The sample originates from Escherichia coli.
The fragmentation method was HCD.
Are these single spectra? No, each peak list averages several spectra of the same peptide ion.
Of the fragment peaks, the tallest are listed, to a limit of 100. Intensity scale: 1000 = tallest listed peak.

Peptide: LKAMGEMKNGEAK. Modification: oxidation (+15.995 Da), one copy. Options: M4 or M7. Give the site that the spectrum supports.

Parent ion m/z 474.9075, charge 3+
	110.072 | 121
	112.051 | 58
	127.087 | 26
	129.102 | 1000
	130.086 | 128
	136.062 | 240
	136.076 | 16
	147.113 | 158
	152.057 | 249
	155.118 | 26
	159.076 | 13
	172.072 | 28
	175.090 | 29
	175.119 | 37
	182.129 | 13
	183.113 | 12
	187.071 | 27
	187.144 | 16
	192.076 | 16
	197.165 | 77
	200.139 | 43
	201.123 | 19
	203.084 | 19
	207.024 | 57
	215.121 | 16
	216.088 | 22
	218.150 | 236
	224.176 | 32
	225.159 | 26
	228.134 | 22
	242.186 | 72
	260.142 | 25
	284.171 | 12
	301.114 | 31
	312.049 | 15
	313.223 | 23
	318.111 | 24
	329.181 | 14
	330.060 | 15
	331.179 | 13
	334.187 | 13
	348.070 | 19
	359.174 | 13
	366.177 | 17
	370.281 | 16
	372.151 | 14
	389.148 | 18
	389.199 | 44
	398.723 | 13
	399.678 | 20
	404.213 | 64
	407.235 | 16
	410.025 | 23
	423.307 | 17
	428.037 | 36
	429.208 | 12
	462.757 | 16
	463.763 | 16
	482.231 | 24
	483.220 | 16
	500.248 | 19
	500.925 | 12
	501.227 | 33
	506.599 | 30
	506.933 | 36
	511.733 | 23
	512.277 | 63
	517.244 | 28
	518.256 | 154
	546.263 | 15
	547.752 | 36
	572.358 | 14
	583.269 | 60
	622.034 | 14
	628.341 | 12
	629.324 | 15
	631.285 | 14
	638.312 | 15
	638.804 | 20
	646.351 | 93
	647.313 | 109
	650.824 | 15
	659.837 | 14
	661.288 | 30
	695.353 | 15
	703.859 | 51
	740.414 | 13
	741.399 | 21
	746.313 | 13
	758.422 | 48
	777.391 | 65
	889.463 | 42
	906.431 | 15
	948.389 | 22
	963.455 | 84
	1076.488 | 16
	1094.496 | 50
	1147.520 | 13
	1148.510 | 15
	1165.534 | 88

Judged by y9++ at 482.231, y8 at 906.431 and y9 at 963.455, the fit is to M4 and not to M7. The modification resides on M4; written in full, LKAM[Oxidation]GEMKNGEAK.

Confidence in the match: confident, 99%
Peak annotations:
* 129.102 = y1-H2O
* 130.086 = y1-NH3
* 147.113 = y1
* 200.139 = y2-H2O
* 201.123 = y2-NH3
* 218.150 = y2
* 224.176 = b2-H2O
* 225.159 = b2-NH3
* 242.186 = b2
* 301.114 = int NGE
* 313.223 = b3
* 318.111 = int GEM
* 329.181 = y3-H2O
* 372.151 = int NGEA
* 404.213 = y4
* 429.208 = int KNGE
* 482.231 = y9++
* 500.248 = b5-NH3
* 501.227 = y5-NH3
* 518.256 = y5
* 628.341 = y6-H2O
* 629.324 = y6-NH3
* 638.804 = b12++
* 646.351 = y6
* 906.431 = y8
* 963.455 = y9